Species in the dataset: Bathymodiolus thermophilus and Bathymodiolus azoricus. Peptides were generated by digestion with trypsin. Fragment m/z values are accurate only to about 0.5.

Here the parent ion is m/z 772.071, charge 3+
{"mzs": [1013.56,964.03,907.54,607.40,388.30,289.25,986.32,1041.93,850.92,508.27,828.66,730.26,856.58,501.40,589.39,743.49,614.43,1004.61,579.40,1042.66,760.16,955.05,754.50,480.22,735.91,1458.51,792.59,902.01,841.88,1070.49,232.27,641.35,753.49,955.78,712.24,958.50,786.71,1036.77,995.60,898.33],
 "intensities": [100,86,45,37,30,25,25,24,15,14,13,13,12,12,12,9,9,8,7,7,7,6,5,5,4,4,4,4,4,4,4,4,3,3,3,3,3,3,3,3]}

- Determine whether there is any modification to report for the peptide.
  No modification to report.

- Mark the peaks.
  232.27 y2+ +GR | 289.25 y3+ +G | 388.30 y4+ +V | 501.40 y5+ +L | 614.43 y6+ +L | 743.49 y7+ +E | 856.58 y8+ +L | 955.78 y9+ +V | 828.66 y16++ | 902.01 y17++ +F | 986.32 y19++ +PA | 1036.77 y20++ +T | 958.50 b9+ | 786.71 b15++ | 850.92 b16++ +E | 907.54 b17++ +L | 964.03 b18++ +L | 1013.56 b19++ +V | 1041.93 b20++ +G | 1070.49 b21++ +G | 995.60 y10-NH3+ | 641.35 b6-H2O+ | 841.88 b16-H2O++ | 955.05 b18-H2O++ | 1004.61 b19-H2O++ | 730.26 b14++ or b7+

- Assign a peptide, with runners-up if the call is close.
  ELTPAFADINDDGVLELLVGGR
Confidence in the match: 0.99

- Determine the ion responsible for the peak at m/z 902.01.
  m/z 902.01 is labelled y17++, which refers to the last 17 residues (FADINDDGVLELLVGGR), charge 2+.

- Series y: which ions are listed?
  y2, y3, y4, y5, y6, y7, y8, y9, y16, y17, y19 and y20.

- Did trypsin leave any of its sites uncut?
  No site was missed.

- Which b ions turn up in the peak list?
  b9, b15, b16, b17, b18, b19, b20 and b21.